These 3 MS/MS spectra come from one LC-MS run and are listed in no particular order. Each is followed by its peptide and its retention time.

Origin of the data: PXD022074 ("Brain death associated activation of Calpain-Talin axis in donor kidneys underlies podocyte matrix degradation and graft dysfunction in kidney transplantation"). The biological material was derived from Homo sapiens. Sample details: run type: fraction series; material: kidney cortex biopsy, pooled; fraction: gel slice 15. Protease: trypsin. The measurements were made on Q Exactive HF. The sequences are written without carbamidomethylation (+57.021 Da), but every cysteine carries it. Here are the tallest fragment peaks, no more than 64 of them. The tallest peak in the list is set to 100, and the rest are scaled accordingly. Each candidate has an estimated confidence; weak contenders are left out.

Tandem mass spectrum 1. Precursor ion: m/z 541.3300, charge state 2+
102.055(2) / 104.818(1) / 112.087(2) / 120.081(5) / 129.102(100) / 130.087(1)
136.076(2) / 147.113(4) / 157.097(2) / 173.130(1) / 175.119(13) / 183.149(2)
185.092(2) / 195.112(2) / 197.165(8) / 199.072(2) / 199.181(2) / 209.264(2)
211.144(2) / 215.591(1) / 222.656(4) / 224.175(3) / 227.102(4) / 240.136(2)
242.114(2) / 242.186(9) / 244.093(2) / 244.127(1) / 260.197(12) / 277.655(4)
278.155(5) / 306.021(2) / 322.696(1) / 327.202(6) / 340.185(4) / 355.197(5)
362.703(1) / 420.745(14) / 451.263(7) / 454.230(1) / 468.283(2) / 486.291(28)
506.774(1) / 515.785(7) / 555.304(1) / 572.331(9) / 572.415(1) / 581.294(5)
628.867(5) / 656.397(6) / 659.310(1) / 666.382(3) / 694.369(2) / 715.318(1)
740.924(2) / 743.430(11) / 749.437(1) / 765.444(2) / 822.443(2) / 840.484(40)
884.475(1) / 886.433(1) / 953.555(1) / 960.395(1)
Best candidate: KIPSGLPELK (90%)
Marked peaks: 102.055 = E immonium, 129.102 = y1-H2O, 130.087 = y1-NH3, 147.113 = y1, 224.175 = b2-H2O, 242.114 = int PSG, 242.186 = b2, 260.197 = y2, 340.185 = int LPE, 355.197 = int IPSG, 420.745 = y8++, 468.283 = b9++, 486.291 = y4, 581.294 = int PSGLPE, 656.397 = y6, 743.430 = y7, 840.484 = y8
Retention time: 39.6 min

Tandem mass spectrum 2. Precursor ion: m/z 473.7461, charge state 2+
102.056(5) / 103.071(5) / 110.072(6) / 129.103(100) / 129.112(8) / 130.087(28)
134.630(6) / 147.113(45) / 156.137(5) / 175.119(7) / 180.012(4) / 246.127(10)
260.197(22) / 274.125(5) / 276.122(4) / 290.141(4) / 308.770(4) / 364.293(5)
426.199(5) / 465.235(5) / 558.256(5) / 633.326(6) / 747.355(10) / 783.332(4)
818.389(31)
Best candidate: KANEDELK (99%)
Marked peaks: 102.056 = E immonium, 129.103 = y1-H2O, 130.087 = y1-NH3, 147.113 = y1, 260.197 = y2, 426.199 = b4-NH3, 465.235 = precursor-NH3++, 558.256 = b5, 747.355 = y6, 818.389 = y7
Retention time: 20.8 min

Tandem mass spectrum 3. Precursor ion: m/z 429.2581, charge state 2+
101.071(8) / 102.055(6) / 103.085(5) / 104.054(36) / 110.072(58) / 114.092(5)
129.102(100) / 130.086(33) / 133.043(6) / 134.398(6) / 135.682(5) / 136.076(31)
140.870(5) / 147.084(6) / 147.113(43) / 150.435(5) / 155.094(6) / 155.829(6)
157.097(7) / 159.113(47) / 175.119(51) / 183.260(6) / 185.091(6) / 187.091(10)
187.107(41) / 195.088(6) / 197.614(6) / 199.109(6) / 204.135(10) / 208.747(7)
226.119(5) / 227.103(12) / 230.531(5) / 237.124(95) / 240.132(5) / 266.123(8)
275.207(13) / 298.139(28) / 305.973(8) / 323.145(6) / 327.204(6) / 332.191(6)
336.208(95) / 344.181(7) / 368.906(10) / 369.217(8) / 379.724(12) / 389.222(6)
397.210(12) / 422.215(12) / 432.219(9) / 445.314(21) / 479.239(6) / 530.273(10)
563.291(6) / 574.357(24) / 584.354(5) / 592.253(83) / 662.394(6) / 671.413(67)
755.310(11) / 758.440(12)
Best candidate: VSPEAVKK (99%)
Marked peaks: 102.055 = E immonium, 129.102 = y1-H2O, 130.086 = y1-NH3, 147.113 = y1, 159.113 = a2, 187.107 = b2, 275.207 = y2, 298.139 = int PEA, 327.204 = y6-H2O++, 336.208 = y6++, 379.724 = y7++, 397.210 = int PEAV, 445.314 = y4, 574.357 = y5, 671.413 = y6, 758.440 = y7
Retention time: 20.8 min